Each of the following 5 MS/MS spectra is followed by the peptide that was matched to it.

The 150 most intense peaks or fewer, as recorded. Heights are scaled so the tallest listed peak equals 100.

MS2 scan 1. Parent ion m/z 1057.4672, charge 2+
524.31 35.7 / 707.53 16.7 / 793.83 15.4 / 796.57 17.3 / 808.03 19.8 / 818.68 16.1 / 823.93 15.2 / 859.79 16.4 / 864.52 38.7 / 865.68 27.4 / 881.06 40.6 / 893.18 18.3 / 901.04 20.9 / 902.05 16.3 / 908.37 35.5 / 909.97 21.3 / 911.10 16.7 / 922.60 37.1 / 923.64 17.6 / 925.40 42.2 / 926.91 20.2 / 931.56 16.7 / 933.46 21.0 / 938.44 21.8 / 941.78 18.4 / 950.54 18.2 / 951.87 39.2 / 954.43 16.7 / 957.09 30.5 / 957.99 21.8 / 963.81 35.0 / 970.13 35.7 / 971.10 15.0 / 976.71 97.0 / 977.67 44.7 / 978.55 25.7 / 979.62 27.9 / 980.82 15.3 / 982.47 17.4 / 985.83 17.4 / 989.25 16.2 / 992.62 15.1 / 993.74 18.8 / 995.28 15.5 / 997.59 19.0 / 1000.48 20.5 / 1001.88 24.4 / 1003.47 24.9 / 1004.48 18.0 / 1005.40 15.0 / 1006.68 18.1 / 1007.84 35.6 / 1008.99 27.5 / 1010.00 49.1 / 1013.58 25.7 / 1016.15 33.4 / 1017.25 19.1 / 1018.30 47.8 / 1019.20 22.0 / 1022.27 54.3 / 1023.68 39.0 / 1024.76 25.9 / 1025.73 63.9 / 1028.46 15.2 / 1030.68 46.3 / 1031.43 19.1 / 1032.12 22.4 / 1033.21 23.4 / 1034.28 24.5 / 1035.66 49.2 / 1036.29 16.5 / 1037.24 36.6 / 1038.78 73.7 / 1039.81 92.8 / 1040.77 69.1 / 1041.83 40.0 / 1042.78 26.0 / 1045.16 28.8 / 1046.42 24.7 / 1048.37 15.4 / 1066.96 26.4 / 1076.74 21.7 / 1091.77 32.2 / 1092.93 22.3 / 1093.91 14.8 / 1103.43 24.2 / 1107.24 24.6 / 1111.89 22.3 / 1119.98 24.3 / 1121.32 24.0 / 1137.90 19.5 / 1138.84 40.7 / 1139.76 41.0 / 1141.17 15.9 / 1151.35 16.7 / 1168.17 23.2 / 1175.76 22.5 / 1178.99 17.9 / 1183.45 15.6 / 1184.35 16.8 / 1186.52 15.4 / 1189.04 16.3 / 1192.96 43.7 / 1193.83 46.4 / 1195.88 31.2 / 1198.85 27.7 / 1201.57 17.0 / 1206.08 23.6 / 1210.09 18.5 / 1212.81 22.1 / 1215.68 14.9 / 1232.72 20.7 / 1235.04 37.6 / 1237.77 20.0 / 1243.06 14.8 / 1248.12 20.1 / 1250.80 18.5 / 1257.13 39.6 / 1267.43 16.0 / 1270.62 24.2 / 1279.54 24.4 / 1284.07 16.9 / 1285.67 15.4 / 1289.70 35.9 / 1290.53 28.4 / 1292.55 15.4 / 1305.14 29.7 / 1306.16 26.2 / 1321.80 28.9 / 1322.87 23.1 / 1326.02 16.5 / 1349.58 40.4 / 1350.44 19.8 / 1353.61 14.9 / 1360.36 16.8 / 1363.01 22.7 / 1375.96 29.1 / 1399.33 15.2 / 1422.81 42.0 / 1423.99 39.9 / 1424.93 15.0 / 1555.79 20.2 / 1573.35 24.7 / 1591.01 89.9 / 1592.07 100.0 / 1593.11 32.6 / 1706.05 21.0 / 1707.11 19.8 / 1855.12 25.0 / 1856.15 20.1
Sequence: NM(ox)FDPATETDPEFDIDIK (confidence 99%)
Elemental formula: C92H136N20O35S; Precursor error: +0.0 ppm; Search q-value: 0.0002; Species: Selaginella moellendorffii
Assignments:
1592.07 y14 13C
976.71 y8
1591.01 y14
977.67 y8 13C
1192.96 y10
1422.81 y12
1138.84 b10
1423.99 y12 13C
1023.68 b9
922.60 b8
524.31 b4
1091.77 y9
1321.80 y11
1024.76 b9 13C
1322.87 y11 13C
1092.93 y9 13C
1706.05 y15
1707.11 y15 13C
1006.68 b9-NH3
923.64 b8 13C

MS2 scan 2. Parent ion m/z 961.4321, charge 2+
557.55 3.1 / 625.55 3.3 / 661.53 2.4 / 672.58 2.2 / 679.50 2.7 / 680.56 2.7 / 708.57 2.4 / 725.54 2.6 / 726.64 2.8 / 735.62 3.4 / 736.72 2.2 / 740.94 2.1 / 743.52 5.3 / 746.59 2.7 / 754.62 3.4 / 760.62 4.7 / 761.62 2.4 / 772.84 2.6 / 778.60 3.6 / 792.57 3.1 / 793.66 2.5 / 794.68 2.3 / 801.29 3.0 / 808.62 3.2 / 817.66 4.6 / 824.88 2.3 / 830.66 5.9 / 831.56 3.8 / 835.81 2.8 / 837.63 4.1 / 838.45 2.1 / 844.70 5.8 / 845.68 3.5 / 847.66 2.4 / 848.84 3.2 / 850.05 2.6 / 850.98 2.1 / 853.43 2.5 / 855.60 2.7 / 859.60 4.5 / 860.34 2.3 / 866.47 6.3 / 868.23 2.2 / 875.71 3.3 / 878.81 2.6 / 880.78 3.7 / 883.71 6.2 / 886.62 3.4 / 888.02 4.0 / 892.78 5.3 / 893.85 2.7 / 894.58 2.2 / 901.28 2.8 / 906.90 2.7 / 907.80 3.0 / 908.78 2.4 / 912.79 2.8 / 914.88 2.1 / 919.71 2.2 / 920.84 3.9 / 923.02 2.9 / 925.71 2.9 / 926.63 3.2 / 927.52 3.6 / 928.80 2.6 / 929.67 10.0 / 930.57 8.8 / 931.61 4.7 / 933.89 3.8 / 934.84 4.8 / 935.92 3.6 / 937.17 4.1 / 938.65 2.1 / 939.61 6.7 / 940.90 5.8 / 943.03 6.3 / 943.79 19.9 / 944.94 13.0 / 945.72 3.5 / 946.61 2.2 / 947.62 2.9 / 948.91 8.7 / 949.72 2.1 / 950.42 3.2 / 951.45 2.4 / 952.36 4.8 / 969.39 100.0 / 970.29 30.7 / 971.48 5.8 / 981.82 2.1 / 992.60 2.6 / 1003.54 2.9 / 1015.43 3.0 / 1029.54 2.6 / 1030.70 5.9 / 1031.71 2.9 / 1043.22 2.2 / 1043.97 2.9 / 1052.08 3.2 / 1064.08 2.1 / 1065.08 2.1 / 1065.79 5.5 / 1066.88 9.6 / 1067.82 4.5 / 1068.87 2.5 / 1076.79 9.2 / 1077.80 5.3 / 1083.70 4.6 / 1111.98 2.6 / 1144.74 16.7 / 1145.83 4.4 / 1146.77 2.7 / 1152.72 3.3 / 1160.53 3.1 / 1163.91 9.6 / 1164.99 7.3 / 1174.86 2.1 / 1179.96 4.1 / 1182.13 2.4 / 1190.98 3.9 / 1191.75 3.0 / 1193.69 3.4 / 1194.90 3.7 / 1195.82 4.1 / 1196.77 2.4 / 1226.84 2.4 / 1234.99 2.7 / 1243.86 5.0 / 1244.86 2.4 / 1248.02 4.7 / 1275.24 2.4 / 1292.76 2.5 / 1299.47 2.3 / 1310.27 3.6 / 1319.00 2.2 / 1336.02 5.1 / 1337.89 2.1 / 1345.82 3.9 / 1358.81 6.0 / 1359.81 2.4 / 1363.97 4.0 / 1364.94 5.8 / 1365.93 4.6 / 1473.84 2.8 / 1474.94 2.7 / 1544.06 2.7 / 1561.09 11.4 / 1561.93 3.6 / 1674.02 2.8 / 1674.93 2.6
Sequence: M(ox)TLSDDVNFEEFVMTK (confidence 90%)
Elemental formula: C83H128N18O30S2; Precursor error: +0.6 ppm; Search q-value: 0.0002; Species: Selaginella moellendorffii
Assignments:
1144.74 y9
1358.81 y11
1030.70 y8
1243.86 y10
1145.83 y9 13C
778.60 b7
754.62 y6
625.55 y5
1031.71 y8 13C
1473.84 y12
1674.02 y14
1474.94 y12 13C
679.50 b6
1244.86 y10 13C
661.53 b6-H2O
1359.81 y11 13C

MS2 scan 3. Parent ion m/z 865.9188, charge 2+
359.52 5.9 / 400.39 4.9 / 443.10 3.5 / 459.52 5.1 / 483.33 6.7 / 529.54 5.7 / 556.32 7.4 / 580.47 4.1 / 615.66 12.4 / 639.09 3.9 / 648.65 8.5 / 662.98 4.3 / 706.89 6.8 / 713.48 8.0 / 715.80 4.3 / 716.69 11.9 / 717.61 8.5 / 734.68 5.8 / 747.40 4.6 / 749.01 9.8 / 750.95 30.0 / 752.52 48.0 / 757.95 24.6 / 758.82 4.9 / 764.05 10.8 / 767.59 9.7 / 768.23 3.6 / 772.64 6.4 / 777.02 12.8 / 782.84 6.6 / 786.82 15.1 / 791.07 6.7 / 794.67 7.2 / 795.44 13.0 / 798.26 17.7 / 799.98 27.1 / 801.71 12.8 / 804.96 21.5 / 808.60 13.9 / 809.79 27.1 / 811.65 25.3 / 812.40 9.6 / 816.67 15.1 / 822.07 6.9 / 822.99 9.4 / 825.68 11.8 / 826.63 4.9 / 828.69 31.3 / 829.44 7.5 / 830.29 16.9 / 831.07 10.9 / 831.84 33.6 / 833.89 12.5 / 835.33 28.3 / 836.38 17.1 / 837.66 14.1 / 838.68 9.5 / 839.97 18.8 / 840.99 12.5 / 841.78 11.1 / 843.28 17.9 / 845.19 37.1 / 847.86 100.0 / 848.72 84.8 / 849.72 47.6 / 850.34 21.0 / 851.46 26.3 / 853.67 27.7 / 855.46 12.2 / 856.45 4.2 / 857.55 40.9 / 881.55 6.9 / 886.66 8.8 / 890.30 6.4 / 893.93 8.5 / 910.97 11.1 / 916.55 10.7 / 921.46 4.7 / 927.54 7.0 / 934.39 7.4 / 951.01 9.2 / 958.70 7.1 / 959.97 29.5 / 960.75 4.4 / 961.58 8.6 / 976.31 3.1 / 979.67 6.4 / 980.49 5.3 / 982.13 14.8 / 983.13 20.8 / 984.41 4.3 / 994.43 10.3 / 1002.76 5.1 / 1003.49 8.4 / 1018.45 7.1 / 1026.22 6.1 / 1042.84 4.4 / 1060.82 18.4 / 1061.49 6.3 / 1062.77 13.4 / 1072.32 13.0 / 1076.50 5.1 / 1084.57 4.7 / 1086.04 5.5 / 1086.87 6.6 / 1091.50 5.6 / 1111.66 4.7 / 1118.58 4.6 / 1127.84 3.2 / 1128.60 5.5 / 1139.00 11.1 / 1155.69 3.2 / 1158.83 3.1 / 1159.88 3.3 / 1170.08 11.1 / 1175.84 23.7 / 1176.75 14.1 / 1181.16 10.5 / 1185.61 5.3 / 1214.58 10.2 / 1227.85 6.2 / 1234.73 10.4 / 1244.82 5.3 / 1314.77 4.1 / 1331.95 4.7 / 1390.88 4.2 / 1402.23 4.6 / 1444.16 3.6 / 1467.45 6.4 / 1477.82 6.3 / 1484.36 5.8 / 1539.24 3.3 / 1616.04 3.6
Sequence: VENNVDTNETGASKPR (confidence 90%)
Elemental formula: C69H115N23O29; Precursor error: -0.0 ppm; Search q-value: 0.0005
Assignments:
828.69 y8-NH3
1175.84 y11
1060.82 y10
816.67 y15^2
1176.75 y11 13C
615.66 y6
716.69 y7
886.66 b8
772.64 b7
1227.85 b12-NH3
1244.82 b12
400.39 y3
1331.95 b13
1042.84 y10-H2O
1314.77 b13-NH3
1155.69 b11-H2O
1158.83 y11-NH3

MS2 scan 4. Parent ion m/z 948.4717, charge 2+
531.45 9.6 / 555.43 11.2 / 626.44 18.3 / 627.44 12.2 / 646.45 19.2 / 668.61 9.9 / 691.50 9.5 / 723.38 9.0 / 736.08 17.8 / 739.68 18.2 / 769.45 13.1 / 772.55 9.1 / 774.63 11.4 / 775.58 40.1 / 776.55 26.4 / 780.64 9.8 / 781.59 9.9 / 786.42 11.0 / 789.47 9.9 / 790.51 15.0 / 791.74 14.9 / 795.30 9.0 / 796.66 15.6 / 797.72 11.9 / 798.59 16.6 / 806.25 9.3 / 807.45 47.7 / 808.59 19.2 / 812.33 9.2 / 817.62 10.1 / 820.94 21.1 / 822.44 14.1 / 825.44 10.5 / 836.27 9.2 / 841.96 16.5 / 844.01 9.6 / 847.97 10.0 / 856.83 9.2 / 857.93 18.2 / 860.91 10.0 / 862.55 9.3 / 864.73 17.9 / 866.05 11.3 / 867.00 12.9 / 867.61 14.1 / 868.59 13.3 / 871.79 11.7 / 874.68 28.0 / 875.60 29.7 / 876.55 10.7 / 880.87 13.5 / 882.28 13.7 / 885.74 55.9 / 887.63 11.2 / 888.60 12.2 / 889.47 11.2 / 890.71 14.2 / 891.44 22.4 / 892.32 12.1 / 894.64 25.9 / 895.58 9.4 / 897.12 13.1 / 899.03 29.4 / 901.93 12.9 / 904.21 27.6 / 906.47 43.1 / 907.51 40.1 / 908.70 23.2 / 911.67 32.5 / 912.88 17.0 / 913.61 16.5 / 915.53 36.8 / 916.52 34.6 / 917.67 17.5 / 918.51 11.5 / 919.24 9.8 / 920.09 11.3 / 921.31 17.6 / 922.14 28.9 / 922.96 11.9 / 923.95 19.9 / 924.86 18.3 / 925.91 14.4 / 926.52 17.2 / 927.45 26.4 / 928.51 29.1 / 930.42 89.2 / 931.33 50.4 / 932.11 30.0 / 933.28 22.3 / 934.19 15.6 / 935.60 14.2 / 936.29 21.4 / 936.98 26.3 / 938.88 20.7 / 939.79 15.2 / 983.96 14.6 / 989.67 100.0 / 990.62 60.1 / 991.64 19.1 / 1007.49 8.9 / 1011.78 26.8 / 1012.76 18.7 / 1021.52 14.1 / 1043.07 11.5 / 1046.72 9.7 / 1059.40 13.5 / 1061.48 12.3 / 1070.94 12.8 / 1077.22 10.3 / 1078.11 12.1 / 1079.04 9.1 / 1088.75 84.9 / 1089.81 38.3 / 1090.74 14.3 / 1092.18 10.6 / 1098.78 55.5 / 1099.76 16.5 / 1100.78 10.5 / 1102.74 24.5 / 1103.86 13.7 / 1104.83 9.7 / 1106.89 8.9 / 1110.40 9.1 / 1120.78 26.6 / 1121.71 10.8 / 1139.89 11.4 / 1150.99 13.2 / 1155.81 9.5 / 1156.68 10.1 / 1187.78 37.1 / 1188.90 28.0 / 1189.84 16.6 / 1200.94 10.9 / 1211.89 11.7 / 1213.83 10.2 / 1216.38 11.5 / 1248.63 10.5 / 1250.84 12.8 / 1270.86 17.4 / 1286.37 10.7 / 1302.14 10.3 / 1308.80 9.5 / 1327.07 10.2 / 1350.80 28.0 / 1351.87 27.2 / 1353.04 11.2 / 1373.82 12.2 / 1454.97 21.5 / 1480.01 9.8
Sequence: DGLGVENLSGSGAIASAYSK (confidence 90%)
Elemental formula: C80H130N22O31; Precursor error: +0.8 ppm; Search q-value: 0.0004
Assignments:
1098.78 y12
626.44 y6
1099.76 y12 13C

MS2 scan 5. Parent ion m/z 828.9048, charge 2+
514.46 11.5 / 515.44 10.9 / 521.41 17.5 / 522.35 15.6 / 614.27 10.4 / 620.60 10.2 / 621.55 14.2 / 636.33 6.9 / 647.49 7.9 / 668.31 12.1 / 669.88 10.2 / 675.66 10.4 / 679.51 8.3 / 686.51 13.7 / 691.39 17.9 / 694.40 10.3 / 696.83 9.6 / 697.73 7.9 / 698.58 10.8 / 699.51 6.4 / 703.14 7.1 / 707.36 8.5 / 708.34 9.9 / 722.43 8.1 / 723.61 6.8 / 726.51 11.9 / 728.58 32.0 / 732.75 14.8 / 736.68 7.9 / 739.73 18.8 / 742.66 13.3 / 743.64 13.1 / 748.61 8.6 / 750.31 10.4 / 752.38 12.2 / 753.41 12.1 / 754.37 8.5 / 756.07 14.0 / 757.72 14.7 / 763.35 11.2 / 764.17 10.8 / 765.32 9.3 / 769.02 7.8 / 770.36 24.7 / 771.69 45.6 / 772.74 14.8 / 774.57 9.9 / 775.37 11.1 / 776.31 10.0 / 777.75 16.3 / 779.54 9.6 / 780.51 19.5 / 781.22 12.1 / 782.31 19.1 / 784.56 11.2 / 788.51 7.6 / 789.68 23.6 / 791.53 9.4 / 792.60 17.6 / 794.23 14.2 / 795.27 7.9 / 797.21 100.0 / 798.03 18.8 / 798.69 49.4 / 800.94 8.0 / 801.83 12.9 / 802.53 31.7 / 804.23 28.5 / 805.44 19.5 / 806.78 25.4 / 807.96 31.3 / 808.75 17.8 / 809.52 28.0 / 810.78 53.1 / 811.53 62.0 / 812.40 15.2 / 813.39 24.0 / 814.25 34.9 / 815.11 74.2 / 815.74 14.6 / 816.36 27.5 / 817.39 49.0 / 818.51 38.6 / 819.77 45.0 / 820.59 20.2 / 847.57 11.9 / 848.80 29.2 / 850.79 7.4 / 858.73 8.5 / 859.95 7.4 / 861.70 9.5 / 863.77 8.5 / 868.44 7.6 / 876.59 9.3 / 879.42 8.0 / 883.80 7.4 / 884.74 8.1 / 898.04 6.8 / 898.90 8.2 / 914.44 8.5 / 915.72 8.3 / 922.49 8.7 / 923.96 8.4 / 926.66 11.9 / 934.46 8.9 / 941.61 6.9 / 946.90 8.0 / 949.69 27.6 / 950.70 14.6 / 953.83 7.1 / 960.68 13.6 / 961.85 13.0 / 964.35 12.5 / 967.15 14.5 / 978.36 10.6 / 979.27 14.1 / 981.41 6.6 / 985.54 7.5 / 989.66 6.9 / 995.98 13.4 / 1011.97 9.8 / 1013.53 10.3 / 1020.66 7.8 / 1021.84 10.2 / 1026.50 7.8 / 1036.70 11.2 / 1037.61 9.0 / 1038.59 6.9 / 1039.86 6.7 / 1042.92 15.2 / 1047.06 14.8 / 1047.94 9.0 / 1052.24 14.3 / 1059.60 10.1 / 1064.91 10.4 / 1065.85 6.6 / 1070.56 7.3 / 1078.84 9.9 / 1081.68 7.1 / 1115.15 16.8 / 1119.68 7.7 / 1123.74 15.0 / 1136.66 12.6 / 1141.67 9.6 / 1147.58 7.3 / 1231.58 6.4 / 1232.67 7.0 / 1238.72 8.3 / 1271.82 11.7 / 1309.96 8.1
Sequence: YLAADSSSNGAVFQAR (confidence 90%)
Elemental formula: C71H109N21O25; Precursor error: +2.8 ppm; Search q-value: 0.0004; Species: Selaginella moellendorffii
Assignments:
819.77 prec-H2O^2
691.39 y6
521.41 y4
1136.66 b12
708.34 b7
1238.72 y12

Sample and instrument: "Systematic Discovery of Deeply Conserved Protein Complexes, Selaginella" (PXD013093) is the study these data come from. Origin (species): Selaginella moellendorffii. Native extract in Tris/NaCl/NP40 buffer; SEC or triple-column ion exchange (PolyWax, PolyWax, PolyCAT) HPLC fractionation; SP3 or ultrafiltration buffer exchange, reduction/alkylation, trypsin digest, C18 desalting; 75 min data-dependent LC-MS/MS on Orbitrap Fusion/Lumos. Proteins were subjected to digestion with trypsin. What were the spectra measured on? Orbitrap Fusion Lumos. The fragment scans are low resolution (about ±0.5 m/z).